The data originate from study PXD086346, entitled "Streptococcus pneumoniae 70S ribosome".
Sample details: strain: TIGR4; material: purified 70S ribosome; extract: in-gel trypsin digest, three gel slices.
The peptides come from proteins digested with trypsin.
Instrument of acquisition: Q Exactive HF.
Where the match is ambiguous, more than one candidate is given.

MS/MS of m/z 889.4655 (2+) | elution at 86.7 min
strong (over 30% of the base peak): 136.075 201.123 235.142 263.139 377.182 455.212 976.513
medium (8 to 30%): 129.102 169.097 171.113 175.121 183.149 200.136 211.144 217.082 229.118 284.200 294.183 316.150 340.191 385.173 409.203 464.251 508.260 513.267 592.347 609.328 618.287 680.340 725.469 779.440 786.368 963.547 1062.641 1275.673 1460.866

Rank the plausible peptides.
DLSEDGVVLAVATVDFK
Probability: 99%

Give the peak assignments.
  129.102 y1-H2O
  201.123 a2
  229.118 b2
  284.200 VLA internal
  294.183 y2
  316.150 b3
  409.203 y3
  609.328 y5
  779.440 y7
  963.547 y9
  1062.641 y10
Further peaks fit a co-eluting peptide: YVNLPLEDYVSVINAPTADKPYGK, charge 3, m/z 889.46; its peaks: b2 263.139, b3 377.182, y4 464.251, y5 592.347, y9 976.513